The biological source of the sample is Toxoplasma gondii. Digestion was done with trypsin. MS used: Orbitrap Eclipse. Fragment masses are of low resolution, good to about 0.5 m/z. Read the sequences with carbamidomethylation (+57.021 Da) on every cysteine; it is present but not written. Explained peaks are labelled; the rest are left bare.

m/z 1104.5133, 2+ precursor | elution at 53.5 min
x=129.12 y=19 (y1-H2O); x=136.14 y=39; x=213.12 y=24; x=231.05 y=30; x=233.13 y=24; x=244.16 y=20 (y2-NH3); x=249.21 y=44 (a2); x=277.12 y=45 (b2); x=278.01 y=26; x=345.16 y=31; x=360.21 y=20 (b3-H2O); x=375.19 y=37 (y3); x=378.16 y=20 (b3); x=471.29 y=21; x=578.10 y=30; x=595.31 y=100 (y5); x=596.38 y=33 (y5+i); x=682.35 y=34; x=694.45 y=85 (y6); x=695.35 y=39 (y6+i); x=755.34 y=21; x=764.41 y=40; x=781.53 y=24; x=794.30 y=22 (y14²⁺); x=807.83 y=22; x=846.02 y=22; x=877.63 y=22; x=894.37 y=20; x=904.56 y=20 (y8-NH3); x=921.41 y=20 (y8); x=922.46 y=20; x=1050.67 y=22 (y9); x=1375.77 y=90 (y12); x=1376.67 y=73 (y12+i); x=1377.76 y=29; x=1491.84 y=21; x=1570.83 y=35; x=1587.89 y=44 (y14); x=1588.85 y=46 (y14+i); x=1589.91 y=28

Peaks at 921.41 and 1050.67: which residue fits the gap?
The residue matching the gap of 129.26 is glutamate (E), residue mass 129.04.

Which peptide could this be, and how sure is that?
YLTENPDPNNENIVGYNNK, 99%

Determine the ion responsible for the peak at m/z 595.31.
mz=595.31; ion=y5; description=the last 5 residues (GYNNK), charge 1+

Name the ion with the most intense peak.
Identity of m/z 595.31: y5 - the last 5 residues (GYNNK), charge 1+.

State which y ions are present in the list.
y3, y5, y6, y8, y9, y12 and y14.

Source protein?
Pre-mRNA processing splicing factor PRP8 (PRP8, A0A125YYU2), residues 1315 to 1333.